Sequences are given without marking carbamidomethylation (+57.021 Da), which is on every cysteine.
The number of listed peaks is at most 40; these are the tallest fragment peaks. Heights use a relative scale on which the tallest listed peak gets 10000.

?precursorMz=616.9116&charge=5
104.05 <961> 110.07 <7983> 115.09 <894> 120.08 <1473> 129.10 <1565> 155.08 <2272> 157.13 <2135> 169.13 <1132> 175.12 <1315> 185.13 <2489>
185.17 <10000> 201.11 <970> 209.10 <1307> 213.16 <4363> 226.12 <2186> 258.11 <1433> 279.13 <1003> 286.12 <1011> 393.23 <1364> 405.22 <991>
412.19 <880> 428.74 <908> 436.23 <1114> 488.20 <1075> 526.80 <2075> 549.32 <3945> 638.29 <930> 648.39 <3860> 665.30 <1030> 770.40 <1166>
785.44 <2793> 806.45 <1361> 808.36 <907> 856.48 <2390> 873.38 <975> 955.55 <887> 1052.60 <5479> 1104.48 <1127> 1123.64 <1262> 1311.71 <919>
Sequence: VLAADATAHANSGHPGAPMGMAPVAHVLFNR
Estimated confidence: 0.90
Modifications: none
Chemical formula: C134H210N42O38S2
Intensity explained: 82%
Cleavages seen: 12 of 30
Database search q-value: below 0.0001
Precursor neutral mass: 3079.522 Da
Stretches of unproven order: V1-L2, A3-A17, P18-M19, G20-M21, F29-N30
Labelled peaks:
ion	m/z
y1 +R	175.12
y3 +FN	436.23
y4 +L	549.32
y5 +V	648.39
y6 +H	785.44
y6++	393.23
y7 +A	856.48
y7++	428.74
y8 +V	955.55
y9 +P	1052.60
y9++	526.80
y10 +A	1123.64
y12 +GM	1311.71
y14++ +PM	770.40
b2 +VL	213.16
a2	185.17
int PG	155.08
int LA-CO	157.13
int LA	185.13
int AH	209.10
int PGA	226.12
int AAD	258.11
int PMGMA	488.20
immonium M	104.05
immonium H	110.07
immonium F	120.08

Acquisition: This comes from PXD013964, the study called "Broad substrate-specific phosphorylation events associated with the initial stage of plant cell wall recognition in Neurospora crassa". Biological source: Neurospora crassa. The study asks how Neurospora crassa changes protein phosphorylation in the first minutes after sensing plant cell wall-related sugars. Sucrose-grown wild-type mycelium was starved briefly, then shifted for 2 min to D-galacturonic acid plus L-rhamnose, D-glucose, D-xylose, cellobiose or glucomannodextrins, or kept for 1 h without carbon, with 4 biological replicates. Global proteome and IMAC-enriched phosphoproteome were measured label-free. Experimental condition: strain: FGSC 2489; genotype: wild type; medium: Vogel's salts, pre-grown on 2% sucrose; treatment: cellobiose; dose: 0.5%; time: 2 minute. Proteins were cut into peptides with trypsin. Mass spectrometer: Q Exactive.